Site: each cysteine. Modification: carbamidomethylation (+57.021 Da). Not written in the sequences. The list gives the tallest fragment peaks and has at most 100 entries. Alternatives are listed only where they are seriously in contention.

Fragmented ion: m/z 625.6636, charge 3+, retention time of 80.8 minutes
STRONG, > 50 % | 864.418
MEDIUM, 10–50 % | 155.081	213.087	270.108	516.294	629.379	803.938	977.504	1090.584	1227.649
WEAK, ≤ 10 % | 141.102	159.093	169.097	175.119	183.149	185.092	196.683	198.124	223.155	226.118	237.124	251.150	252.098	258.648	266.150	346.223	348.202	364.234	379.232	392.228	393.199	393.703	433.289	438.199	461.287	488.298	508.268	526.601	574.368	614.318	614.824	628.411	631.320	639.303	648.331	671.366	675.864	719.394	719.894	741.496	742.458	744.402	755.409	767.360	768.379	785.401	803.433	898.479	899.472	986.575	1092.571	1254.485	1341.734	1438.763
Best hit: GPDPAPLHIIPQMWFR, high
Chemical formula: C89H131N23O20S
Precursor error: +1.5 ppm
Explained intensity: 80%
Backbone bonds with an ion: 11 of 15
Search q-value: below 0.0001
Source protein: Mannosyl-oligosaccharide glucosidase (SMACR_02453, A0A8S8ZVH8)
Organism: Sordaria macrospora
Residues the ladder does not order: G1-P2, P4-A5, P6-L7, W14-F15
Fragment matches: internal-PA-CO = 141.10, b_2 = 155.08, imm. W = 159.09, internal-PA = 169.10, y_1 = 175.12, internal-PD-CO = 185.09, internal-PQ-CO = 198.12, internal-PD = 213.09, internal-LH-CO = 223.16, internal-PQ = 226.12, internal-LH = 251.15, b_3-H2O = 252.10, internal-PAP = 266.15, b_3 = 270.11, internal-PLH = 348.20, internal-LHI = 364.23, internal-PAPL = 379.23, b_8^2 = 393.20, b_5 = 438.20, internal-PLHI = 461.29, y_3 = 508.27, internal-PAPLH = 516.29, internal-PLHII = 574.37, y_9^2 = 614.32, internal-PAPLHI = 629.38, y_4 = 639.30, b_7 = 648.33, y_11^2 = 719.39, y_5 = 767.36, b_8 = 785.40, y_13^2 = 803.43, y_6 = 864.42, b_9 = 898.48, y_7 = 977.50, y_8 = 1090.58, y_9 = 1227.65

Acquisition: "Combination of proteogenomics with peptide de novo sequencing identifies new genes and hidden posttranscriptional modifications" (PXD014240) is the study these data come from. The sample is from Sordaria macrospora. Sample conditions: strain: R19027 (wild type); genotype: wild type; genome: PRJNA391581; material: mycelium; time: 7 days; medium: BMM liquid medium; method: trypsin digestion, pH 8. Proteolysis: trypsin.